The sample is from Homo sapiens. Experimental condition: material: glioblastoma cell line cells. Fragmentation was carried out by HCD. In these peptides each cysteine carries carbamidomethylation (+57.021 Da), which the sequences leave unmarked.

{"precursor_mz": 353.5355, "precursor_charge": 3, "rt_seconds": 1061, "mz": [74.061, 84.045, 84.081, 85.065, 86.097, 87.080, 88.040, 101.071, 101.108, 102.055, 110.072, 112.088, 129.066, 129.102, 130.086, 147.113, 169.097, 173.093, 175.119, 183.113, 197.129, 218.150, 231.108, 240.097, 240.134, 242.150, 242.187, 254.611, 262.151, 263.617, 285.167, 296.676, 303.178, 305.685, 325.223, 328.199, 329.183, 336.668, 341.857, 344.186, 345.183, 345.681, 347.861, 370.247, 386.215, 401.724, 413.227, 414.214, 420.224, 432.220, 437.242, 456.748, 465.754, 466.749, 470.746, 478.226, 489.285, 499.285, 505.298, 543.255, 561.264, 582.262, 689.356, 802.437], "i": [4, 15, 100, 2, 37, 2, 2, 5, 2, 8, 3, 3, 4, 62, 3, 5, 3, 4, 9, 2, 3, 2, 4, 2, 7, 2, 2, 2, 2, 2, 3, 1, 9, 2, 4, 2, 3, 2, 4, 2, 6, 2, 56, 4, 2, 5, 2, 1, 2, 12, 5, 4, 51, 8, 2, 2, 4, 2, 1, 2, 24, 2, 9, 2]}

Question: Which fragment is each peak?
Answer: imm(E-H2O) at 84.045 | imm(K-NH3) at 84.081 | imm(L/I) at 86.097 | imm(Q) at 101.071 | a1 at 101.108 | imm(E) at 102.055 | imm(R-NH3) at 112.088 | internal-GA at 129.066 | b2-NH3 at 169.097 | y1 at 175.119 | b3-NH3 at 240.134 | internal-GAL at 242.150 | internal-LK at 242.187 | y2-H2O at 285.167 | y2 at 303.178 | b6-NH3++ at 305.685 | y5-NH3++ at 336.668 | y5++ at 345.183 | precursor-NH3+++ at 347.861 | b4 at 370.247 | y6++ at 401.724 | y3-H2O at 414.214 | y3 at 432.220 | y7++ at 437.242 | y8-H2O++ at 456.748 | y8++ at 465.754 | y4-H2O at 543.255 | y4 at 561.264 | y5 at 689.356 | y6 at 802.437

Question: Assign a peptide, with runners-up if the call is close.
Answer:
- KGALKEEQR (0.90)

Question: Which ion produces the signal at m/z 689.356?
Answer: Peak at m/z 689.356, assigned y5: the last 5 residues (KEEQR), charge 1+.

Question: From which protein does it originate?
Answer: U2 snRNP-associated SURP motif-containing protein (U2SURP, O15042), residues 531 to 539.

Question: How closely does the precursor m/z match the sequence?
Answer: Expected m/z 353.5366; deviation -3.1 ppm.